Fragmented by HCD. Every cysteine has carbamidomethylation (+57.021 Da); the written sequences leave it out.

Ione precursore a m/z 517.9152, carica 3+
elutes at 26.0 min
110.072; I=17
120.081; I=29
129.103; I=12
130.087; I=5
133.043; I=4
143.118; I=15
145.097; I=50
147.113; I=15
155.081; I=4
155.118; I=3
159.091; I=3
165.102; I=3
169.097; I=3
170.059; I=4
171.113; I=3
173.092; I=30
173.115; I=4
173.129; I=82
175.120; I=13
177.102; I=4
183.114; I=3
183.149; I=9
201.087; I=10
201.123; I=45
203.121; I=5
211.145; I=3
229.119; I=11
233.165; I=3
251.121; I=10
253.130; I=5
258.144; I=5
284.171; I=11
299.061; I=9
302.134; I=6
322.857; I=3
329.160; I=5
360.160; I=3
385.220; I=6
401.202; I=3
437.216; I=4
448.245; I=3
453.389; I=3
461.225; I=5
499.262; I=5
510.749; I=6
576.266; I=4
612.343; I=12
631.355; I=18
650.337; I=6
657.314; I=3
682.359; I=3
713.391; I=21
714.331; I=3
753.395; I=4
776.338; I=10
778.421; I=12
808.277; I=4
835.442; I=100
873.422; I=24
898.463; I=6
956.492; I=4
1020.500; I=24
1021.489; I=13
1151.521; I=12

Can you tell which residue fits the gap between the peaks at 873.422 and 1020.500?
The residue mass of phenylalanine (F) is 147.068, which matches the gap of 147.078.

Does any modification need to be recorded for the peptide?
No, nothing to report.

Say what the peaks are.
147.113 (y1), 284.171 (y2), 385.220 (y3), 499.262 (y4), 612.343 (y5), 713.391 (y6), 873.422 (y7), 437.216 (y7 2+), 1020.500 (y8), 510.749 (y8 2+), 1151.521 (y9), 576.266 (y9 2+), 173.092 (b2), 302.134 (b3), 401.202 (b4), 129.103 (y1-H2O), 130.087 (y1-NH3), 155.081 (b2-H2O), 145.097 (a2), 360.160 (internal EVM), 110.072 (Imm-H), 120.081 (Imm-F), 133.043 (Imm-C(cam))

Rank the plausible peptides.
TAEVMFCTLNTHK, probability 0.99

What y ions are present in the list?
y1, y2, y3, y4, y5, y6, y7, y8 and y9.

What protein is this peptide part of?
PDZ domain-containing protein GIPC1 (GIPC1, O14908), residues 94 to 106.

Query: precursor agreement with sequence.
The computed m/z is 517.9147; the error is therefore +1.1 ppm.

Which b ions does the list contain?
b2, b3 and b4.